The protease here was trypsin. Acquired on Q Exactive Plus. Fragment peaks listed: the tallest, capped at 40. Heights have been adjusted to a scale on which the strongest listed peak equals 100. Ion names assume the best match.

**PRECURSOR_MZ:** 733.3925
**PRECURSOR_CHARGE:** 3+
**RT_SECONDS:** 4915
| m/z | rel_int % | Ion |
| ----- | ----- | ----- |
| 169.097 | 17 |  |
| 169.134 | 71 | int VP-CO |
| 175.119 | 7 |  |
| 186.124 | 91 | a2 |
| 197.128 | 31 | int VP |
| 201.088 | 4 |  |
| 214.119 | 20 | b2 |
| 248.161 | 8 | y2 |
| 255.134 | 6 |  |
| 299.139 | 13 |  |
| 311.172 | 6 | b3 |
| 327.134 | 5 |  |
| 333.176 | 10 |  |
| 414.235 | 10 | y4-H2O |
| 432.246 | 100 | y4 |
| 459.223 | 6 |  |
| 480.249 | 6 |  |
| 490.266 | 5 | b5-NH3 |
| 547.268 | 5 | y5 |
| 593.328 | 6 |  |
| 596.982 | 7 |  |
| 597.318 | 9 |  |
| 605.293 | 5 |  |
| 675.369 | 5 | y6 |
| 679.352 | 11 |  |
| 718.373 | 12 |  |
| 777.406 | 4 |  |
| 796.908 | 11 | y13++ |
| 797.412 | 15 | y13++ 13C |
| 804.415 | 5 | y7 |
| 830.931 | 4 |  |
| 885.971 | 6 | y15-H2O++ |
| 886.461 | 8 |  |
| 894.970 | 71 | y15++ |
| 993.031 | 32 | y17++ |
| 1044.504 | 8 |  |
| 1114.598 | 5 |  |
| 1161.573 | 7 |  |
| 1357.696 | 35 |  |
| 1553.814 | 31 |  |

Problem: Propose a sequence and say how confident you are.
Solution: {"NVPVPVYC[+57.0215]RPLVEKDPSTK": "secure"}

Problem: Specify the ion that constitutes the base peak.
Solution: m/z 432.246: y4, the last 4 residues (PSTK), charge 1+.

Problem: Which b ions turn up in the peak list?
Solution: b2 and b3.